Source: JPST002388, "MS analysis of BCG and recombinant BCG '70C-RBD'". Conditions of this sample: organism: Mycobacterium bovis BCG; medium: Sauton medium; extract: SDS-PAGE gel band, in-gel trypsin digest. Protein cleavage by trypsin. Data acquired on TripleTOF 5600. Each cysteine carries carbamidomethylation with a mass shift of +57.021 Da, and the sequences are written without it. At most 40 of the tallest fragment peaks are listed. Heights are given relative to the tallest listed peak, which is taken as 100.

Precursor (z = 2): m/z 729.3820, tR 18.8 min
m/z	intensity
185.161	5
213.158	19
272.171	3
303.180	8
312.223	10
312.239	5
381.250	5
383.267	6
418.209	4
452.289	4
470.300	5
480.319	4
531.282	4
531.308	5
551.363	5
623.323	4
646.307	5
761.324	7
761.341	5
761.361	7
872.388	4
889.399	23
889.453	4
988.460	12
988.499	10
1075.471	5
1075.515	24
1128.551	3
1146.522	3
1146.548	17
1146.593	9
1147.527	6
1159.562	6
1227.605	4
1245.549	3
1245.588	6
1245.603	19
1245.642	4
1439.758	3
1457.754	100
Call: LVVASVQDDIDAGR, very strong
Theoretical neutral mass: 1456.7522 Da
Precursor mass error: -1.9 ppm
Intensity explained: 74%
Bonds covered: 10 of 13
Measured neutral mass: 1456.749 Da
Stretches of unproven order: L1-V2, A12-R14
Annotation: 303.18 y3, 418.21 y4, 531.28 y5, 646.31 y6, 761.34 y7, 889.40 y8, 988.46 y9, 1075.52 y10, 1146.55 y11, 1245.60 y12, 213.16 b2, 312.22 b3, 383.27 b4, 470.30 b5, 872.39 y8-NH3, 1128.55 y11-H2O, 1227.61 y12-H2O, 452.29 b5-H2O, 551.36 b6-H2O, 185.16 a2, 1457.75 prec